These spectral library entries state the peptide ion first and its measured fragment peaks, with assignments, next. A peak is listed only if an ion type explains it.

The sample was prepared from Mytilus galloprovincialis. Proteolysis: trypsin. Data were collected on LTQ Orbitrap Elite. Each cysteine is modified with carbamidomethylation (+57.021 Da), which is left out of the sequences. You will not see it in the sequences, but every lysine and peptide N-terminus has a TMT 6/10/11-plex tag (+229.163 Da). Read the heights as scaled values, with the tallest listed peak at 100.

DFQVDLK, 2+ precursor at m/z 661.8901
pic 101.070 intensité 5.8 = imm(Q)
pic 120.081 intensité 19.8 = imm(F)
pic 230.170 intensité 100.0 = whole tag
pic 345.197 intensité 44.9 = b1
pic 376.275 intensité 51.1 = y1
pic 464.272 intensité 19.0 = a2
pic 489.360 intensité 41.3 = y2
pic 492.266 intensité 17.8 = b2
pic 592.328 intensité 10.5 = a3
pic 604.387 intensité 18.4 = y3
pic 620.324 intensité 33.8 = b3
pic 691.398 intensité 7.9 = a4
pic 703.455 intensité 11.0 = y4
pic 719.392 intensité 12.5 = b4
pic 834.419 intensité 45.2 = b5
Posterior probability: 98%

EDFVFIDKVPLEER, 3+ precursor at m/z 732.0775
pic 120.081 intensité 23.8 = imm(F)
pic 158.093 intensité 9.3 = y1-NH3
pic 175.119 intensité 49.8 = y1
pic 230.170 intensité 100.0 = whole tag
pic 287.135 intensité 7.5 = y2-NH3
pic 304.162 intensité 37.2 = y2
pic 331.219 intensité 11.0 = a1
pic 359.213 intensité 17.8 = b1
pic 474.240 intensité 64.2 = b2
pic 593.315 intensité 10.2 = a3
pic 621.307 intensité 49.6 = b3
pic 626.312 intensité 10.6 = y5-NH3
pic 643.340 intensité 45.2 = y5
pic 692.379 intensité 15.5 = a4
pic 720.376 intensité 51.5 = b4
pic 726.907 intensité 8.0 = b8²⁺
pic 867.441 intensité 18.6 = b5
pic 980.517 intensité 7.7 = b6
pic 1095.556 intensité 43.0 = b7
pic 1474.840 intensité 9.9 = y10
Posterior probability: 99%

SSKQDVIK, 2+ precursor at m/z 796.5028
pic 230.170 intensité 86.8 = whole tag
pic 289.207 intensité 4.0 = a1
pic 317.202 intensité 8.3 = b1
pic 376.243 intensité 2.8 = a2
pic 376.276 intensité 37.1 = y1
pic 404.235 intensité 6.5 = b2
pic 489.359 intensité 13.1 = y2
pic 588.428 intensité 23.4 = y3
pic 703.456 intensité 10.3 = y4
pic 733.497 intensité 8.6 = a3
pic 761.493 intensité 10.8 = b3
pic 831.514 intensité 9.2 = y5
pic 861.556 intensité 6.6 = a4
pic 889.551 intensité 8.8 = b4
pic 1004.577 intensité 100.0 = b5
pic 1075.647 intensité 9.0 = a6
pic 1103.645 intensité 23.8 = b6
pic 1216.729 intensité 14.7 = b7
pic 1275.811 intensité 5.3 = y7
pic 1591.999 intensité 91.1 = parent
Posterior probability: 99%